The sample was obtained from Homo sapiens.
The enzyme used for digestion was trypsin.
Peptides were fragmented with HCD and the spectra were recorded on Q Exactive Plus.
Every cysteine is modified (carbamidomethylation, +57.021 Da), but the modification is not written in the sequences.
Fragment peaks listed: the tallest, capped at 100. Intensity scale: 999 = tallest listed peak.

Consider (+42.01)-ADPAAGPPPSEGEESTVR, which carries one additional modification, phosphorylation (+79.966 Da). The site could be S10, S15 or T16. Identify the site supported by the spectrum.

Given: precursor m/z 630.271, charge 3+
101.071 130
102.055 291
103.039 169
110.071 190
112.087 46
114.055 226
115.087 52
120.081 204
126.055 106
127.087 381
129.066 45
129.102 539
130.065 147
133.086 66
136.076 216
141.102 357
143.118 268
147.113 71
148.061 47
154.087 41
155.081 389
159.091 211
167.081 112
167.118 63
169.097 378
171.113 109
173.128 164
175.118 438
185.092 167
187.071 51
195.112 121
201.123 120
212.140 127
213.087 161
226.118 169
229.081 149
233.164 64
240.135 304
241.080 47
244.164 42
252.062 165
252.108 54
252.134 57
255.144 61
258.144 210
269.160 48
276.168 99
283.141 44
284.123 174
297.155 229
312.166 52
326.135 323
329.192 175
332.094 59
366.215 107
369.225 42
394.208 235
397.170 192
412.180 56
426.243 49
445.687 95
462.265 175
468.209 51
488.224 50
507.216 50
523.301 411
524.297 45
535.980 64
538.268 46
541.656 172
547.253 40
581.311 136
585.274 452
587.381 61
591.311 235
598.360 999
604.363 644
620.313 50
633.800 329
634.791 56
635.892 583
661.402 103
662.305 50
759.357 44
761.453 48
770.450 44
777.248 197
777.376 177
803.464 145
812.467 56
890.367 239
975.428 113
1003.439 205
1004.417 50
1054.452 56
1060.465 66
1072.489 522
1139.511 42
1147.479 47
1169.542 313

The ions y(4) at 462.265, y(5) at 591.311 and y(7) at 777.376 fit S10 and not S15. The signal assigned to y(4) at 462.265, y(5) at 591.311 and y(7) at 777.376 is compatible with S10 and not with T16. The site is S10, that is, (+42.01)-ADPAAGPPPS(+79.97)EGEESTVR.

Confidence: almost certain, 99%
Assignments: 175.12: y(1); 462.27: y(4); 591.31: y(5); 777.38: y(7); 114.06: b(1); 229.08: b(2); 326.14: b(3); 397.17: b(4); 468.21: b(5); 759.36: y(7)-H2O; 975.43: y(9)-H3PO4; 488.22: y(9)-H3PO4²⁺; 1072.49: y(10)-H3PO4; 1169.54: y(11)-H3PO4; 585.27: y(11)-H3PO4²⁺; 633.80: y(12)-H3PO4²⁺; 662.31: y(13)-H3PO4²⁺; 507.22: b(6)-H2O; 226.12: internal-AGP; 240.14: internal-PAA; 252.13: internal-GPP; 284.12: internal-DPA; 297.16: internal-PAAG; 394.21: internal-PAAGP; 102.06: immonium E; 112.09: immonium R-NH3